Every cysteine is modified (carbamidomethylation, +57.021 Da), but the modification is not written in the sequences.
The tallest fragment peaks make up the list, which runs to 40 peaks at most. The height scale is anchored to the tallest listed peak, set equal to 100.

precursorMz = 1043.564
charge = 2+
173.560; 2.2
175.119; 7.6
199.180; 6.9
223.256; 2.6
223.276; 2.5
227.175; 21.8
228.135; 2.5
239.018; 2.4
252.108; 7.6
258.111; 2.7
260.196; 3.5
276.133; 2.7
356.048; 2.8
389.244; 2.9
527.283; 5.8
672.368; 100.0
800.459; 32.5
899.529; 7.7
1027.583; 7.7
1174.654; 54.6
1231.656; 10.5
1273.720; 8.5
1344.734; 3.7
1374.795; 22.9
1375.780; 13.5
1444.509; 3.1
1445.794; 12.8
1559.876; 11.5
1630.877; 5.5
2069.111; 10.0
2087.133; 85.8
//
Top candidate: LDLNANATVFQVKPGELTR
Estimated probability: 98%
Alternative assignments: none in contention
Mods: none; Formula: C92H152N26O29; Monoisotopic mass: 2085.1219 Da; Bond coverage: 12 of 18; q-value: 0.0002; Organism: Nitrososphaera viennensis
Assignments: 175.119: y1 | 228.135: internal LN | 276.133: internal FQ | 389.244: y3 | 527.283: b5 | 672.368: y6 | 800.459: y7 | 899.529: y8 | 1027.583: y9 | 1174.654: y10 | 1273.720: y11 | 1374.795: y12 | 1445.794: y13 | 1559.876: y14 | 1630.877: y15

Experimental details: The sample analysed here came from Nitrososphaera viennensis EN76. Experimental condition: strain: EN76; material: cells; treatment: copper limitation (TETA chelator); time: 13 days; extract: TRIzol protein extract. Cleaved with trypsin. Which instrument? Q Exactive Plus. Charge deconvolution was applied to those fragments whose charge was readable.